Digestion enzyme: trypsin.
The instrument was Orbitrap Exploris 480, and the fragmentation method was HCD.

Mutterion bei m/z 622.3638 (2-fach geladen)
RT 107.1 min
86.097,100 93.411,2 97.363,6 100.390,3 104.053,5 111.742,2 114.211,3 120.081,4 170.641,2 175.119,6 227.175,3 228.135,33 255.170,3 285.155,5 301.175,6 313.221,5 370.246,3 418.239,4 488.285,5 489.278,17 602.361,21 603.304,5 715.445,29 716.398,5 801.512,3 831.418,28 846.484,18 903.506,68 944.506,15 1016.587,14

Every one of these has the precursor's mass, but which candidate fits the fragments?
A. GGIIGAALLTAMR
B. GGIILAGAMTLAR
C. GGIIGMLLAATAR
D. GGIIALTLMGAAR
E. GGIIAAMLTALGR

C, that is, GGIIGMLLAATAR.

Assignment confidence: secure, 99%
Peaks accounted for: 86.097 [imm L/I], 104.053 [imm M], 175.119 [y1+], 227.175 [internal II], 228.135 [b3+], 418.239 [y4+], 489.278 [y5+], 602.361 [y6+], 715.445 [y7+], 846.484 [y8+], 903.506 [y9+], 1016.587 [y10+]